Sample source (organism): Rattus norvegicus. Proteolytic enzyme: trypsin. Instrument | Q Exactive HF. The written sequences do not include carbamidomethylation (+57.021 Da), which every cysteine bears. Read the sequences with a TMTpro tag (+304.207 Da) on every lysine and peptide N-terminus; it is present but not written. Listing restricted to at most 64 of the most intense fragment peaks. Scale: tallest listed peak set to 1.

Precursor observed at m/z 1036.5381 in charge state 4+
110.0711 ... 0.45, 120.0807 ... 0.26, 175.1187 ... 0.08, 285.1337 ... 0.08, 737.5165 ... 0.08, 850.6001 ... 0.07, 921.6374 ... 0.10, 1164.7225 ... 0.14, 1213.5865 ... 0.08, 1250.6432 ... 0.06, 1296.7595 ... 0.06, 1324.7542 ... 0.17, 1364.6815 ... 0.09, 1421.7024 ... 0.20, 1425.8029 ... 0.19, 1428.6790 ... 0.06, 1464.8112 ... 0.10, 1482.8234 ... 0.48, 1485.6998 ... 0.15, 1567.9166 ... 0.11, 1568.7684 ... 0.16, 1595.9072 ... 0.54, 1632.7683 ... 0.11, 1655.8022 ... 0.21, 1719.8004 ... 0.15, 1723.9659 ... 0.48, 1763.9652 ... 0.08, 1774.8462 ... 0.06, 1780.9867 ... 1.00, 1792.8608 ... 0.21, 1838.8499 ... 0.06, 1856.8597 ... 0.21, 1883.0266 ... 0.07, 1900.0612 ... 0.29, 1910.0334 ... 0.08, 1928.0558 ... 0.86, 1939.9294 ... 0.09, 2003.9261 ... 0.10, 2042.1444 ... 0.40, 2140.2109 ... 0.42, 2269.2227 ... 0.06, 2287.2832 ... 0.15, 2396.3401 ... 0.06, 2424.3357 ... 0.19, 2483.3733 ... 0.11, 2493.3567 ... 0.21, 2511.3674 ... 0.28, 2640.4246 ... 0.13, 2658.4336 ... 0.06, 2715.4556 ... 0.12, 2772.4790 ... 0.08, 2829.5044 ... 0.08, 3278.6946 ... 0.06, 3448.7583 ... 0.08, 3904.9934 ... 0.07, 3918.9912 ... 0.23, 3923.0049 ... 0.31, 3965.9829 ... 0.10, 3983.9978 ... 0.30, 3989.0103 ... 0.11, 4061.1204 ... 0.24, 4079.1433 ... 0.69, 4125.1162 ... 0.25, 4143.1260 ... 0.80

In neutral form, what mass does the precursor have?
4142.123 Da = 4 × (m/z − 1.00728).

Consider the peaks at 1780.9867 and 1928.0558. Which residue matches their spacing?
The separation is 147.0691, consistent with phenylalanine (F) at residue mass 147.0684.

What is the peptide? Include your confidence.
- KLADQCTGLQGFLVFHSFGGGTGSGFTSLLM[+15.9949]ER - 99%

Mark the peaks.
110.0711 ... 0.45 immonium H, 120.0807 ... 0.26 immonium F, 175.1187 ... 0.08 y1, 285.1337 ... 0.08 int FH, 737.5165 ... 0.08 b1, 850.6001 ... 0.07 b2, 921.6374 ... 0.10 b3, 1164.7225 ... 0.14 b5, 1213.5865 ... 0.08 y11, 1250.6432 ... 0.06 y12-CH4SO, 1296.7595 ... 0.06 a6, 1324.7542 ... 0.17 b6, 1364.6815 ... 0.09 y14-CH4SO, 1421.7024 ... 0.20 y15-CH4SO, 1425.8029 ... 0.19 b7, 1428.6790 ... 0.06 y14, 1464.8112 ... 0.10 b8-H2O, 1482.8234 ... 0.48 b8, 1485.6998 ... 0.15 y15, 1567.9166 ... 0.11 a9, 1568.7684 ... 0.16 y16-CH4SO, 1595.9072 ... 0.54 b9, 1632.7683 ... 0.11 y16, 1655.8022 ... 0.21 y17-CH4SO, 1719.8004 ... 0.15 y17, 1723.9659 ... 0.48 b10, 1763.9652 ... 0.08 b11-NH3, 1774.8462 ... 0.06 ?, 1780.9867 ... 1.00 b11, 1792.8608 ... 0.21 y18-CH4SO, 1838.8499 ... 0.06 y18-H2O, 1856.8597 ... 0.21 y18, 1883.0266 ... 0.07 ?, 1900.0612 ... 0.29 a12, 1910.0334 ... 0.08 b12-H2O, 1928.0558 ... 0.86 b12, 1939.9294 ... 0.09 y19-CH4SO, 2003.9261 ... 0.10 y19, 2042.1444 ... 0.40 ?, 2140.2109 ... 0.42 b14, 2269.2227 ... 0.06 ?, 2287.2832 ... 0.15 b15, 2396.3401 ... 0.06 a16, 2424.3357 ... 0.19 b16, 2483.3733 ... 0.11 a17, 2493.3567 ... 0.21 b17-H2O, 2511.3674 ... 0.28 b17, 2640.4246 ... 0.13 b18-H2O, 2658.4336 ... 0.06 b18, 2715.4556 ... 0.12 b19, 2772.4790 ... 0.08 b20, 2829.5044 ... 0.08 b21, 3278.6946 ... 0.06 b26, 3448.7583 ... 0.08 b28-H2O, 3904.9934 ... 0.07 ?, 3918.9912 ... 0.23 ?, 3923.0049 ... 0.31 ?, 3965.9829 ... 0.10 ?, 3983.9978 ... 0.30 ?, 3989.0103 ... 0.11 ?, 4061.1204 ... 0.24 ?, 4079.1433 ... 0.69 ?, 4125.1162 ... 0.25 ?, 4143.1260 ... 0.80 precursor

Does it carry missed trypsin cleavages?
1 left uncut: after K1.

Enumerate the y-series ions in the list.
y1, y11, y14, y15, y16, y17, y18 and y19.

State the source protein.
Tubulin alpha-1A chain (Tuba1a, P68370), residues 124 to 156 (not unique: other genes encoding it, 3).